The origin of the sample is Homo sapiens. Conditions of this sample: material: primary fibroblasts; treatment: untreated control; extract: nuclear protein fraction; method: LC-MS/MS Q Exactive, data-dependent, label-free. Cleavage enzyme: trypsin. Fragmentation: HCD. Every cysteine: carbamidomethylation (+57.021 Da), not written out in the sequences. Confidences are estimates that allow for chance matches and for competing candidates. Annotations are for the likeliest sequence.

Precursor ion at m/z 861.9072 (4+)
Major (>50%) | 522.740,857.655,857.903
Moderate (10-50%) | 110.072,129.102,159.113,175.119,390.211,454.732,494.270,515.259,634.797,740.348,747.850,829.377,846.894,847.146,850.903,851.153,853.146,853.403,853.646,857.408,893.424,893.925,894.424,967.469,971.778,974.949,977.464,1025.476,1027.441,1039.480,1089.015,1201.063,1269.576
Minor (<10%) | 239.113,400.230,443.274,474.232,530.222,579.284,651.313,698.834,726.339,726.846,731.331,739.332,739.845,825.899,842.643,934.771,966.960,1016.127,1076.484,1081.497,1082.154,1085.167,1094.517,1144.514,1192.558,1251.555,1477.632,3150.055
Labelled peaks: 175.119 (y1); 494.270 (y4); 390.211 (y6++); 454.732 (y7++); 634.797 (y11++); 747.850 (y13++); 829.377 (y14++); 893.424 (y15++); 974.949 (y16++); 1025.476 (y17++); 1144.514 (y19++); 1201.063 (y20++); 977.464 (y24+++); 400.230 (b4); 515.259 (b5); 522.740 (b9++); 579.284 (b10++); 894.424 (b15++); 1089.015 (b18++); 726.339 (b18+++); 1251.555 (y11-NH3); 1477.632 (y13-NH3); 739.332 (y13-NH3++); 1192.558 (y20-NH3++); 1027.441 (b9-NH3); 739.845 (b13-H2O++); 740.348 (b13-NH3++); 966.960 (b16-H2O++); 967.469 (b16-NH3++); 159.113 (a2); 857.408 (p-H2O++++); 857.655 (p-NH3++++); 239.113 (TH internal); 530.222 (DERE internal); 110.072 (imm H); 857.903 (p-NH3++++ isotope); 893.925 (y15++ isotope)
Candidates: {"SVGRDEREDITHTYKYPEGSSEEREAFTR": "confident, 99%"}
Theoretical neutral mass: 3443.5978 Da
Precursor mass error: +0.5 ppm
Share of listed intensity explained: 73%
Source protein: Protein-glutamine gamma-glutamyltransferase 2 (TGM2, P21980)
Measured neutral mass: 3443.600 Da